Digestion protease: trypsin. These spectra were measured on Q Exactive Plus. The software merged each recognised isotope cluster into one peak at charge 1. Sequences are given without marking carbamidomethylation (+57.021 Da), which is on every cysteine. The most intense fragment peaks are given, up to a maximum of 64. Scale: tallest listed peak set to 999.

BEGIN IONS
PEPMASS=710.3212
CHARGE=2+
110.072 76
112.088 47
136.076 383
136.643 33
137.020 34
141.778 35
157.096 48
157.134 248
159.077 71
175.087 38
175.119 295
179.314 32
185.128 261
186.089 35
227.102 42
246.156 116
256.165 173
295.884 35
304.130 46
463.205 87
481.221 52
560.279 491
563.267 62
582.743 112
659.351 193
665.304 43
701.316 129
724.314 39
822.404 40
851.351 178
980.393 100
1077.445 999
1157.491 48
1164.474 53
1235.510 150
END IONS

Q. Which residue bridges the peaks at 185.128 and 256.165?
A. A residue mass of 71.037, that of alanine (A), matches the observed gap of 71.037.

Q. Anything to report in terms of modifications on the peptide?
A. Modifications to report: none.

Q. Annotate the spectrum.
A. immonium R-NH3 (112.09), a(2) (157.13), int AS (159.08), y(1) (175.12), b(2) (185.13), int PE (227.10), b(3) (256.17), y(10)++ (582.74), prec-H2O++ (701.32), y(7) (851.35), y(8) (980.39), y(9) (1077.45), y(10) (1164.47), y(11) (1235.51)

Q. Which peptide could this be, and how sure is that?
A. AIASPEGACCVER (very high)

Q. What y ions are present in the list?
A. y1, y7, y8, y9, y10 and y11.

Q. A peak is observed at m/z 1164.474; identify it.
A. m/z 1164.474 is due to y(10), that is, the last 10 residues (SPEGACCVER), charge 1+.

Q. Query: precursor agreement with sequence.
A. We calculate m/z 710.3214, so the error is -0.3 ppm.